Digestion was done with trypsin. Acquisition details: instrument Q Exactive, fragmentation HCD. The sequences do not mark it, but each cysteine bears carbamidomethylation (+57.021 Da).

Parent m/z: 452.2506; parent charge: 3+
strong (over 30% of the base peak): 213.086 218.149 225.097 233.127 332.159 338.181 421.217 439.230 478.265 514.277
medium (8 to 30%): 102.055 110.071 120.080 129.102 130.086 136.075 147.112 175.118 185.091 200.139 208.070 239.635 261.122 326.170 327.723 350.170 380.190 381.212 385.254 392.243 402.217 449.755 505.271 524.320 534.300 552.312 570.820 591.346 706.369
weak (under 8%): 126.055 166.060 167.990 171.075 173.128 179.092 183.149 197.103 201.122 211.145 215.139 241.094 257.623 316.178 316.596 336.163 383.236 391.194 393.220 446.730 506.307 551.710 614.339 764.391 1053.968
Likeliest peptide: SHITLPDLPYAK (near certain)
Mods: none
Chemical formula: C63H99N15O18
Theoretical neutral mass: 1353.7293 Da
Mass error: +0.5 ppm
Intensity explained: 75%
Backbone bonds with an ion: 10 of 11
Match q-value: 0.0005
Residues whose order the peaks leave open: S1-H2
Matched peaks:
| m/z | ion |
|---|---|
| 147.112 | y1+ |
| 218.149 | y2+ |
| 381.212 | y3+ |
| 478.265 | y4+ |
| 239.635 | y4++ |
| 591.346 | y5+ |
| 706.369 | y6+ |
| 402.217 | y7++ |
| 225.097 | b2+ |
| 338.181 | b3+ |
| 439.230 | b4+ |
| 552.312 | b5+ |
| 764.391 | b7+ |
| 129.102 | y1-H2O+ |
| 130.086 | y1-NH3+ |
| 200.139 | y2-H2O+ |
| 201.122 | y2-NH3+ |
| 449.755 | y8-H2O++ |
| 421.217 | b4-H2O+ |
| 534.300 | b5-H2O+ |
| 316.178 | b6-H2O++ |
| 197.103 | a2+ |
| 524.320 | a5+ |
| 183.149 | LP-CO internal |
| 185.091 | PD-CO internal |
| 211.145 | LP internal |
| 213.086 | PD internal |
| 215.139 | IT internal |
| 233.127 | PY-CO internal |
| 261.122 | PY internal |
| 326.170 | LPD internal |
| 332.159 | PYA internal |
| 110.071 | H immonium |
| 136.075 | Y immonium |